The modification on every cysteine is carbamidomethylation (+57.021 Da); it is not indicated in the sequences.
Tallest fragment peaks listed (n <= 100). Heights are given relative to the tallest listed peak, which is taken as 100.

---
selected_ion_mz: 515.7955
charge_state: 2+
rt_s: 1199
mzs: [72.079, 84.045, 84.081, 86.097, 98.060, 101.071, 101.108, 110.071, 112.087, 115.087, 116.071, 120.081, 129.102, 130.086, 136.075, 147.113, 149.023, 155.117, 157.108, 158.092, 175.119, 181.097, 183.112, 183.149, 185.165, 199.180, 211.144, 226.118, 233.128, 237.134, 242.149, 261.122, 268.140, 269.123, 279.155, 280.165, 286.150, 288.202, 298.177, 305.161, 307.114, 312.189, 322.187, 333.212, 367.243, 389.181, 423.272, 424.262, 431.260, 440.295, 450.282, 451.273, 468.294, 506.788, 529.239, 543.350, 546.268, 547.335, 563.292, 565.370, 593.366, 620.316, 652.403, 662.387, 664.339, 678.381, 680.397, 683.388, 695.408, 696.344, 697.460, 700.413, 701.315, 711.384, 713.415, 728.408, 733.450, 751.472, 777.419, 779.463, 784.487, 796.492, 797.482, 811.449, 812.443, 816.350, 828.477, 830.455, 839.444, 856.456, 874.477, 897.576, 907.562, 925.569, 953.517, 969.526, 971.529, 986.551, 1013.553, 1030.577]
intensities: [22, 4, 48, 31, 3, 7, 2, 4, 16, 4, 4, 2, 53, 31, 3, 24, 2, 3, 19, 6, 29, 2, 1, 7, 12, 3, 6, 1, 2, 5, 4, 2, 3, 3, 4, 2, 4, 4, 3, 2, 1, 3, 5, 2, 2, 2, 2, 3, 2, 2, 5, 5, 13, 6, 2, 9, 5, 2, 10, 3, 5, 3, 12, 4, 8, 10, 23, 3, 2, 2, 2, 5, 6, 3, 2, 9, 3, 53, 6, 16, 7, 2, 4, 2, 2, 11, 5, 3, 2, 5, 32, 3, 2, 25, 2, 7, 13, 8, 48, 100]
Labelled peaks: 147.113 (y1), 664.339 (y5), 777.419 (y6), 874.477 (y7), 367.243 (b3), 129.102 (y1-H2O), 130.086 (y1-NH3), 856.456 (y7-H2O), 237.134 (b2-NH3), 506.788 (prec-H2O 2+), 1030.577 (prec), 84.081 (imm(K-NH3)), 86.097 (imm(L/I)), 101.108 (imm(K)), 112.087 (imm(R-NH3))
Proposed peptide: RPIWSMIK
Estimated confidence: likely, 70%
Runners-up: anything else, long shot, 30%
Observed mass: 1029.576 Da

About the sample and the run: In terms of species, the sample is from Schistosoma mansoni. Recorded for this sample: material: male posterior third (back end); time: adult, 45 days after mouse infection; sex: male. Cleaved with trypsin.